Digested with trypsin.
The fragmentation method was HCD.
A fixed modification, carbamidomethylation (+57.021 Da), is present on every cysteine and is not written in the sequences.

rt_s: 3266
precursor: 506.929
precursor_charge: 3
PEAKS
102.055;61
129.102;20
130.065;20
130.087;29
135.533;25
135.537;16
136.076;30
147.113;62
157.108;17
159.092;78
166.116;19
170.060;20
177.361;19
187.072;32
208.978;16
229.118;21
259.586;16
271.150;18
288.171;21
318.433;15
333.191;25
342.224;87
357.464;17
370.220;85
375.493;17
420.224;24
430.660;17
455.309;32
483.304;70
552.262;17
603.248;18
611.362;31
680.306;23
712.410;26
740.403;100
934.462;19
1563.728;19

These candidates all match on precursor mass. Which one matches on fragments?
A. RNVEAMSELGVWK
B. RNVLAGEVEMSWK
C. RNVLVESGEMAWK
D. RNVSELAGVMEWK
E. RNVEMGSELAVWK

Candidate B, RNVLAGEVEMSWK.

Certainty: 99%
Fragment ions: 102.055 = E immonium, 129.102 = y1-H2O, 130.087 = y1-NH3, 147.113 = y1, 159.092 = W immonium, 187.072 = internal GE, 229.118 = internal EV, 271.150 = b2, 333.191 = y2, 342.224 = a3, 370.220 = b3, 420.224 = y3, 455.309 = a4, 483.304 = b4, 611.362 = b6, 680.306 = y5, 712.410 = a7, 740.403 = b7